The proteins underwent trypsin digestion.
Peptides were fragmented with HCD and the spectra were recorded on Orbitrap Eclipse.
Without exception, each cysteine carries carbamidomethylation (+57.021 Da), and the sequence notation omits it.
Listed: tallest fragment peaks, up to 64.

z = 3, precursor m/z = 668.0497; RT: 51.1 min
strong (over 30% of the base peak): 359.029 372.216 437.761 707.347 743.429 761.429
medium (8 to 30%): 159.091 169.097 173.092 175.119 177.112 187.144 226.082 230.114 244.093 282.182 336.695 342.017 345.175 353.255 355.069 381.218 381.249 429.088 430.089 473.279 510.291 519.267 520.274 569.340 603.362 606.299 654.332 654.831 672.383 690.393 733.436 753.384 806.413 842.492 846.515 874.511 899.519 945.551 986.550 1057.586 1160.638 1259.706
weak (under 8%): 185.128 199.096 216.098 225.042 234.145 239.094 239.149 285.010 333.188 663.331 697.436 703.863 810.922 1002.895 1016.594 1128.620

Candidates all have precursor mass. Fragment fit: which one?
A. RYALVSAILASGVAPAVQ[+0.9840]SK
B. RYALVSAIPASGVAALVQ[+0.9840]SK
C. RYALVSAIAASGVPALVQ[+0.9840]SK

Answer: C

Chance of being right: 90%
Ion assignments:
int(PA) 169.097
y(3)-H2O++ 173.092
int(AL) 185.128
int(ASG) 216.098
int(AAS) 230.114
y(2) 234.145
int(PAL) 282.182
b(6)-H2O++ 336.695
y(3)-H2O 345.175
y(7)++ 372.216
b(7)++ 381.218
int(VPAL) 381.249
b(8)++ 437.761
b(9)++ 473.279
int(PALVQ[+0.9840]) 510.291
b(5) 603.362
b(6)-H2O 672.383
b(6) 690.393
a(7) 733.436
y(7) 743.429
b(7) 761.429
y(8) 842.492
a(8) 846.515
b(8) 874.511
y(9) 899.519
b(9) 945.551
y(10) 986.550
b(10) 1016.594
y(11) 1057.586
y(12) 1128.620
b(12) 1160.638
b(13) 1259.706